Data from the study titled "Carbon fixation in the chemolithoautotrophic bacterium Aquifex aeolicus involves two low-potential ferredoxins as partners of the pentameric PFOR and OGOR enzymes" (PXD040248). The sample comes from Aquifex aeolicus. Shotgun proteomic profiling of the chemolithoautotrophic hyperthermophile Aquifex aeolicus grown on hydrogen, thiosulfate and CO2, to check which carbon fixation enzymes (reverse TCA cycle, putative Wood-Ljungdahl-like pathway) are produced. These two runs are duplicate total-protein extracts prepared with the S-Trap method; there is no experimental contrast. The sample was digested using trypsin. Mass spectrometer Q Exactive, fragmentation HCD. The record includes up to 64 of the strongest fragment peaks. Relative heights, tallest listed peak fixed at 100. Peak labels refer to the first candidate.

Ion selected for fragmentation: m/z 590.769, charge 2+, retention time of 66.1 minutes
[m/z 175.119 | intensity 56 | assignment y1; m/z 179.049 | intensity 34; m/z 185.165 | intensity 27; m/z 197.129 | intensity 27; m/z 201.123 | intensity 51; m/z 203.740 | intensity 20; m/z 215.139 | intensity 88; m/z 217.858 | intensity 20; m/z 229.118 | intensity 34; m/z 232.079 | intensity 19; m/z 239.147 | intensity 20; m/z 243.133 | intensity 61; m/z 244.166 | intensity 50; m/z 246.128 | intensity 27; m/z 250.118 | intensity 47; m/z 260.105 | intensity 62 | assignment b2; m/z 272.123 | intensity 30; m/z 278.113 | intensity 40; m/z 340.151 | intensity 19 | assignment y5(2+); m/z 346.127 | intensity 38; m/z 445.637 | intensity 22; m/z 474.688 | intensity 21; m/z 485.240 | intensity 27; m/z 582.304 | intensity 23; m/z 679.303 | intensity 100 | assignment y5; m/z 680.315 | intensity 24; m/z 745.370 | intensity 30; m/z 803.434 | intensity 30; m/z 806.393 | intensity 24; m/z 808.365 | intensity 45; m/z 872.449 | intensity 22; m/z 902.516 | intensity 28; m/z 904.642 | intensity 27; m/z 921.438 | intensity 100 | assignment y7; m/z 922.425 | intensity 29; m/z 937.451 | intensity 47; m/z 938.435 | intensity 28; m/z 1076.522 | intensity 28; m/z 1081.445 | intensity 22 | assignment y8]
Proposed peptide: VC[Carbamidomethyl]IEPDYER - 95%
Modified residues: carbamidomethylation on C2; Molecular formula: C50H77N13O18S; Monoisotopic mass: 1179.5230 Da; Explained intensity: 25%; Bond coverage: 4 of 8; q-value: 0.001; Source protein: Uncharacterized protein aq_2145 (aq_2145, O67901); Species: Aquifex aeolicus; Order not fixed by the main ion series: I3-E4, P5-E8